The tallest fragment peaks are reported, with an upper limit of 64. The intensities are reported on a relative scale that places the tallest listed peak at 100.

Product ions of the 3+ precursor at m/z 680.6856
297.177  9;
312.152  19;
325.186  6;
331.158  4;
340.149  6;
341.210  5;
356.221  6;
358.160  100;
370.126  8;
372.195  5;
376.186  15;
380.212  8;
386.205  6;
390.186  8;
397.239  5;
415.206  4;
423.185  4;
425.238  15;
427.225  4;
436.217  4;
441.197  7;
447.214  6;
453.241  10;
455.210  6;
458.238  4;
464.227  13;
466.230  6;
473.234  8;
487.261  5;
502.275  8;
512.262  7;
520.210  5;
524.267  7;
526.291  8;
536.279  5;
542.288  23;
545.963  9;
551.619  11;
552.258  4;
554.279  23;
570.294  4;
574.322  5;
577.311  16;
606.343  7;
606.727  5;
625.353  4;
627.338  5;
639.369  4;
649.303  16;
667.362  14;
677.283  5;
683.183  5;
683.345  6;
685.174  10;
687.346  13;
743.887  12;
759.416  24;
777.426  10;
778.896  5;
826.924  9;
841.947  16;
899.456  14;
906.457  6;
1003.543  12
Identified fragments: 464.227: y4 | 577.311: y5 | 777.426: y7 | 687.346: y13++ | 743.887: y14++ | 841.947: y16++ | 899.456: y17++ | 358.160: b3 | 455.210: b4 | 554.279: b5 | 667.362: b6 | 759.416: y7-H2O | 380.212: y7-H2O++ | 340.149: b3-H2O | 639.369: a6 | 312.152: DPV internal | 425.238: DPVI internal | 441.197: EDPV internal
Peptide: IEDPVISLSGDHSIIGRTM
How sure: fairly high
Modified residues: none | Formula: C87H146N24O30S | Calculated monoisotopic mass: 2039.0357 Da | Precursor error: -0.4 ppm | Bond coverage: 8 of 18 | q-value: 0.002 | Measured neutral mass: 2039.035 Da | Stretches of unproven order: I1-E2, S7-H12, S13-I14, G16-M19

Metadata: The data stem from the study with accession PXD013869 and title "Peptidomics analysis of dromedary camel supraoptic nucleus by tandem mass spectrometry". The biological material was derived from Camelus dromedarius. Supraoptic nucleus extracted in aqueous 2,5-dihydroxybenzoic acid; extracts pooled by season, fractionated on C18 HPLC (HFBA) every 2 min; selected fractions analysed by nano-LC (PepMap C18, formic acid/acetonitrile) MS/MS on Bruker Impact HD with CaptiveSpray. Sample details: run type: fraction series; material: supraoptic nucleus; setting: winter; extract: aqueous 2,5-dihydroxybenzoic acid extract, C18 HPLC fraction. Protease treatment was omitted before the peptides were measured. Instrument: impact HD.